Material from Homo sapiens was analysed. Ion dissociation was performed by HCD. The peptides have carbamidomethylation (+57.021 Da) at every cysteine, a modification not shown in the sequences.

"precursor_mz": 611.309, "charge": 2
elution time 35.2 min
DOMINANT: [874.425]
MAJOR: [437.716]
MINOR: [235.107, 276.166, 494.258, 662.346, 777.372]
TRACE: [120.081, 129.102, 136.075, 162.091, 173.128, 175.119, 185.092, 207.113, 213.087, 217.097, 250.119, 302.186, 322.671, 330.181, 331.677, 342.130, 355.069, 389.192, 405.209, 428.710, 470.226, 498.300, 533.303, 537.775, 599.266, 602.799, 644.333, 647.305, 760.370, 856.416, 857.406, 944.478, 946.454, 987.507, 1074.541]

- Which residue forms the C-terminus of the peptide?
  Arginine, written R.

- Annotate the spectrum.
  175.119 (y1 +R); 276.166 (y2 +T); 405.209 (y3 +E); 533.303 (y4 +K); 662.346 (y5 +E); 331.677 (y5^2); 777.372 (y6 +D); 389.192 (y6^2); 874.425 (y7 +P); 437.716 (y7^2); 987.507 (y8 +I); 494.258 (y8^2); 1074.541 (y9 +S); 537.775 (y9^2); 235.107 (b2 +FS); 946.454 (b8); 644.333 (y5-H2O); 322.671 (y5-H2O^2); 856.416 (y7-H2O); 857.406 (y7-NH3); 428.710 (y7-H2O^2); 217.097 (b2-H2O); 330.181 (b3-H2O); 207.113 (a2); 602.799 (prec-NH3^2); 185.092 (internal PD-CO); 213.087 (internal PD); 342.130 (internal PDE); 470.226 (internal PDEK); 599.266 (internal PDEKE); 120.081 (imm(F))

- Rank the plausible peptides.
  FSIPDEKETR
How sure: 99%
Close rivals: none found

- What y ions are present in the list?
  y1, y2, y3, y4, y5, y6, y7, y8 and y9.

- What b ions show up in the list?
  b2 and b8.

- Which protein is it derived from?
  Ubiquitin carboxyl-terminal hydrolase 15 (USP15, Q9Y4E8), residues 169 to 178.

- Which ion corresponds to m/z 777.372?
  The peak at m/z 777.372 belongs to y6, i.e. the last 6 residues (DEKETR), charge 1+.